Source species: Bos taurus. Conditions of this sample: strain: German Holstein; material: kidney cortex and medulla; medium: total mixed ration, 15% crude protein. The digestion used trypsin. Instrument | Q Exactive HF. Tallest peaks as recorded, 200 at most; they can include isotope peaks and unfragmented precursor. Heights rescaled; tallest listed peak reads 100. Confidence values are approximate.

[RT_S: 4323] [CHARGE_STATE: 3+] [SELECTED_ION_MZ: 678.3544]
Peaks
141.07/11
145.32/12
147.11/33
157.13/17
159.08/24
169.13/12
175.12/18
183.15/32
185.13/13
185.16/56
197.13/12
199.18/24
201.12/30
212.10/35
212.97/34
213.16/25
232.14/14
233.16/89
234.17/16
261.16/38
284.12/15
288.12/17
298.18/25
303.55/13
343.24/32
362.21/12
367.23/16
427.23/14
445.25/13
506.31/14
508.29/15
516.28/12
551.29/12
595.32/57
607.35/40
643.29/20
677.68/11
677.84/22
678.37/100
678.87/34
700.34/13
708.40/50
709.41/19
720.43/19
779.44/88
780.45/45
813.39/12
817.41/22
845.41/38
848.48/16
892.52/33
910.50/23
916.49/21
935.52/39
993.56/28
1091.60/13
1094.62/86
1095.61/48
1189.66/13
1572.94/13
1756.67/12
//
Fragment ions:
y1	147.11
y4	506.31
y5	607.35
y6	720.43
y8	848.48
y9	935.52
y11	1091.60
b3	284.12
y3-64	343.24
a2	159.08
Interpretation: GEPISTEDLGVSGALTVLM(ox)K
Conf.: good
Modified residues: oxidation on M19 | Formula: C87H149N21O32S | Calculated monoisotopic mass: 2032.0398 Da | Precursor error: +0.8 ppm | Share of listed intensity explained: 15% | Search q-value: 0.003 | Protein match: C-1-tetrahydrofolate synthase, cytoplasmic (MTHFD1, A4FUD0) | Protein positions: 597-616 | Stretches of unproven order: G1-P3, I4-L9, G10-V11, G13-A14, V17-M19
Likely also present: FITTLAISYLGR (2+), giving y1 175.12, y2 232.14, b2 261.16, b3 362.21, y4 508.29, y5 595.32, y6 708.40, y7 779.44, y8 892.52, y10 1094.62